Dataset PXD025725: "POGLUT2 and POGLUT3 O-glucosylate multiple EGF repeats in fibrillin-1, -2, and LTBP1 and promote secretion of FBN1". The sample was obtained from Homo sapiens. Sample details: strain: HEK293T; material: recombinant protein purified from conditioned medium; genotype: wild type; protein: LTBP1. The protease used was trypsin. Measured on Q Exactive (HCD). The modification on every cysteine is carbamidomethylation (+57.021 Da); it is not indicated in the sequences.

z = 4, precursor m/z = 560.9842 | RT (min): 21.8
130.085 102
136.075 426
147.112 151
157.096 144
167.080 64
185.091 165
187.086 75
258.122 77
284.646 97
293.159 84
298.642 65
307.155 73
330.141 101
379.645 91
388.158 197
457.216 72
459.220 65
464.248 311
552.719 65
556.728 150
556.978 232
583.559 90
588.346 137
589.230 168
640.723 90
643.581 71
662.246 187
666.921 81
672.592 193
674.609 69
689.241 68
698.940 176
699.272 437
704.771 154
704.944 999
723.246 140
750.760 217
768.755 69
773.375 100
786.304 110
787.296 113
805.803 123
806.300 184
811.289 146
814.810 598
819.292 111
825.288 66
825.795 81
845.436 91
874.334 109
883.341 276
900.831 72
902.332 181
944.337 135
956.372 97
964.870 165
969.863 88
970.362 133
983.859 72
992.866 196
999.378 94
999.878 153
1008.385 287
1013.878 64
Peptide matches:
- KPSYHGYNQMMECLPGYK, carrying a calcium ion in place of two protons (+37.947 Da) at an undetermined site (prob. 0.90)
Protein match: Latent-transforming growth factor beta-binding protein 1 (LTBP1, Q14766)
Position in protein: 600-617
Interpreted peaks:
- y17 3+, 704.944
- y13 2+, 814.810
- b17 3+ isotope, 699.272
- immonium Y, 136.075
- y4, 464.248
- y16 2+, 1008.385
- y14 2+, 883.341
- precursor-NH3 4+ isotope, 556.978
- SYH internal, 388.158
- y16 3+, 672.592
- y13-NH3 2+, 806.300
- b17 3+, 698.940
- y14 3+, 589.230
- PS internal, 185.091
- y15 2+, 964.870
- y11 2+, 704.771
- y16-NH3 2+, 999.878
- y1, 147.112
- precursor-NH3 4+, 556.728
- b3 2+, 157.096
- y13-H2O 2+, 805.803
- y12 2+, 786.304
- y14-H2O 2+, 874.334
- y1-NH3, 130.085
- y16-H2O 2+, 999.378
- b5 2+, 307.155
- y15 3+, 643.581
- b5-NH3 2+, 298.642
- b4-NH3, 459.220
- PS-H2O internal, 167.080